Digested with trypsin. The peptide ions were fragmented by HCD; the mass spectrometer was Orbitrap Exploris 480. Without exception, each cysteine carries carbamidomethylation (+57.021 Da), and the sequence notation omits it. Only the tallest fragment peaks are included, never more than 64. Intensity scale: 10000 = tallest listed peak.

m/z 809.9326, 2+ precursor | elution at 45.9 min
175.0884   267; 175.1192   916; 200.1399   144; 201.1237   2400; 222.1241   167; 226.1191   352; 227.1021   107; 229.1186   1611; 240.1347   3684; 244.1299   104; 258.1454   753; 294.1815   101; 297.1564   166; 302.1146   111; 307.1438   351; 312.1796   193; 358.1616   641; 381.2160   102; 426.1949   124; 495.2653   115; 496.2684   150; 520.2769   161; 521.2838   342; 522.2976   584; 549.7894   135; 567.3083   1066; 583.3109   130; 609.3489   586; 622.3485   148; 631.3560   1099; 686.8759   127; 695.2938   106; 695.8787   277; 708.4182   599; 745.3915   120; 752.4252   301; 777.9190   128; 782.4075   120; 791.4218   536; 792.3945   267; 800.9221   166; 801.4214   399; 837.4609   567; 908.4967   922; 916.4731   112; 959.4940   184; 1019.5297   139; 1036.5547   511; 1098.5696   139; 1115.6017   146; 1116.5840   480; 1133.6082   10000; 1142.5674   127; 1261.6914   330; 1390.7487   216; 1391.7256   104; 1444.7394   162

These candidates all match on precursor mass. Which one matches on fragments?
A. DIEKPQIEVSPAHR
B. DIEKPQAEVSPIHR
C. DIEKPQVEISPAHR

Pick B, DIEKPQAEVSPIHR. Matched ions (b and y): 15 for A, 18 for B and 15 for C.

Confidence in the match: confident, 99%
Peaks accounted for: 175.1192 is y1, 201.1237 is a2, 226.1191 is internal-PQ, 229.1186 is b2, 240.1347 is internal-EK-18, 258.1454 is internal-EK, 297.1564 is internal-PQA, 312.1796 is y2, 358.1616 is b3, 567.3083 is y10^2, 583.3109 is b5, 609.3489 is y5, 622.3485 is y11-18^2, 631.3560 is y11^2, 686.8759 is y12-18^2, 695.8787 is y12^2, 708.4182 is y6, 752.4252 is y13^2, 782.4075 is b7, 800.9221 is precursor-18^2, 801.4214 is precursor-17^2, 837.4609 is y7, 908.4967 is y8, 1019.5297 is y9-17, 1036.5547 is y9, 1115.6017 is y10-18, 1116.5840 is y10-17, 1133.6082 is y10, 1390.7487 is y12, 1444.7394 is b13